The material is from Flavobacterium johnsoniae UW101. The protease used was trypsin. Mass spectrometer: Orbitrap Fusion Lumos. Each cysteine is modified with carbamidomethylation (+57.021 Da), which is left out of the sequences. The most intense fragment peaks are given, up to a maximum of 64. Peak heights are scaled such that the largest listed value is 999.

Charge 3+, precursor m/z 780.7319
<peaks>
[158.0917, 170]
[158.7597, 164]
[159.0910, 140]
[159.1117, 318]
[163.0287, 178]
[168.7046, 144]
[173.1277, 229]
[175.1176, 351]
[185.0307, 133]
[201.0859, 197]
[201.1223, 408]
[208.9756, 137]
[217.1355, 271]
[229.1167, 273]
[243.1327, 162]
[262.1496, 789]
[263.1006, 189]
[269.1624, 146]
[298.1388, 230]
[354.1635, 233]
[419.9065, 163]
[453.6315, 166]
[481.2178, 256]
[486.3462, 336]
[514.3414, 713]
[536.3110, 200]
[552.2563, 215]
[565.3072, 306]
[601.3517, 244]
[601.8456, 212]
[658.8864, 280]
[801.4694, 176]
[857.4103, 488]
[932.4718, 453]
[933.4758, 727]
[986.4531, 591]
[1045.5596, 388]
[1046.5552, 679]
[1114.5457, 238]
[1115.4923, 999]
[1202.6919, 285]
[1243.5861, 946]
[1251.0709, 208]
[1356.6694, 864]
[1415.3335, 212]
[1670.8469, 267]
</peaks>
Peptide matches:
1. ISVEELEAILKEEYEYNIR - 0.90
Mass error: -6.7 ppm
Share of listed intensity explained: 35%
Residues the ladder does not order: I1-S2, V3-I9, Y14-E15, Y16-I18
Interpreted peaks:
158.0917: y1-NH3+
173.1277: a2+
175.1176: y1+
201.1223: b2+
565.3072: y4+
857.4103: y6+
986.4531: y7+
1115.4923: y8+
1243.5861: y9+
1356.6694: y10+